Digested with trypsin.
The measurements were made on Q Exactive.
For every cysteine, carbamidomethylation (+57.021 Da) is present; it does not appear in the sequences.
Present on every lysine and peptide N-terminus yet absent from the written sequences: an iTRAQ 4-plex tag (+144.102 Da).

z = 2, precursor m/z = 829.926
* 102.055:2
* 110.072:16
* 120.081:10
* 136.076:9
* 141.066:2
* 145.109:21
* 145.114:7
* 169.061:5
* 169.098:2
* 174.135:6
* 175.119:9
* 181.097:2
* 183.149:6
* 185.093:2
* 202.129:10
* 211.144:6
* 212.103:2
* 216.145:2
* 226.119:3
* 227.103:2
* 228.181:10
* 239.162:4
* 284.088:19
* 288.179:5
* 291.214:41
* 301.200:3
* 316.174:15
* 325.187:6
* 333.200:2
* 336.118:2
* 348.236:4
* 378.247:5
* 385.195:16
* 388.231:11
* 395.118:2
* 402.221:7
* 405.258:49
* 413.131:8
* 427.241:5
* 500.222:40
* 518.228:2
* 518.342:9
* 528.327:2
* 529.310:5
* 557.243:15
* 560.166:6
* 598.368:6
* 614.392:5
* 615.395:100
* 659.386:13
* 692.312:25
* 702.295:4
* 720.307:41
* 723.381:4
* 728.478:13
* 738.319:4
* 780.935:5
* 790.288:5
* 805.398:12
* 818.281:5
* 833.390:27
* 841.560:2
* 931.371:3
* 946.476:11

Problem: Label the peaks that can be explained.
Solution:
ion	m/z
y1+ +K	291.214
y2+ +N	405.258
y3+ +I	518.342
y4+ +P	615.395
y5+ +I	728.478
y6+ +I	841.560
b1+ +G	202.129
b2+ +N	316.174
b6+	818.281
b7+ +I	931.371
y2-NH3+	388.231
y4-NH3+	598.368
b3-H3PO4+	385.195
b4-H3PO4+	500.222
b5-H3PO4+	557.243
b6-H3PO4+	720.307
b7-H3PO4+	833.390
b8-H3PO4+	946.476
a1+	174.135
a2+	288.179
a6+	790.288
parent-H3PO4++	780.935
internal IP-CO	183.149
internal IP	211.144
internal PIN	325.187
internal DGY	336.118
imm. Y	136.076
whole tag	145.109

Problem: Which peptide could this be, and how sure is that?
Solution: GNS(+79.97)DGYIIPINK
Certainty: almost certain

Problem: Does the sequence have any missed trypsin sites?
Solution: No missed cleavages.